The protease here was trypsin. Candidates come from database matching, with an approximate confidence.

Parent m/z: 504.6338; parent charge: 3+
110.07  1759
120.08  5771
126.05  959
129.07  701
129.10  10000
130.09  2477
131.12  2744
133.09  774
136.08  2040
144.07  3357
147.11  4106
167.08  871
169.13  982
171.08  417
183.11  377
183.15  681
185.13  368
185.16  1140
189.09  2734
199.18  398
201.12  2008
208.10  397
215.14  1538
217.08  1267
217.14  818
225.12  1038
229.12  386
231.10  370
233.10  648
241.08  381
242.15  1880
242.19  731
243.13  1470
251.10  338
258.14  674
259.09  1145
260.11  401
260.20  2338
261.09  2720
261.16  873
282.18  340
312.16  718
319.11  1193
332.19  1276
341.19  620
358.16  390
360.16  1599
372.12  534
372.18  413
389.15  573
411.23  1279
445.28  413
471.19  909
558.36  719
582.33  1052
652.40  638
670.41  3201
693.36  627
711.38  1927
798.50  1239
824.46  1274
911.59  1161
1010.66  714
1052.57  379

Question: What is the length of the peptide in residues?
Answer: It contains 13 residues.

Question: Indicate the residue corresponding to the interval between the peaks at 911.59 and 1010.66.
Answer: That is a gap of 99.07, so it matches valine (V) (residue mass 99.07).

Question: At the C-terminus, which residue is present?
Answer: Lysine, i.e. K.

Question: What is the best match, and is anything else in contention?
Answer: IQMEVIKPLAELK
Confidence in the match: 99%

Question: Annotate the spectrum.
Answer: y1-H2O at 129.10; y1-NH3 at 130.09; y1 at 147.11; b2-NH3 at 225.12; b2 at 242.15; y2-H2O at 242.19; y2 at 260.20; internal PLA at 282.18; internal MEV at 360.16; internal QME at 389.15; y6-H2O at 652.40; y6 at 670.41; y7 at 798.50; y8 at 911.59; y9 at 1010.66

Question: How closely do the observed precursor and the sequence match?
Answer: Computed m/z 504.6337, giving +0.2 ppm error.

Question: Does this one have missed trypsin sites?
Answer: Zero.

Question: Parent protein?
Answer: Replication initiation protein (RGC63_08075, A0AAW9KLT0, Helicobacter pylori), residues 171 to 183 (other genes whose proteins hold it: 1).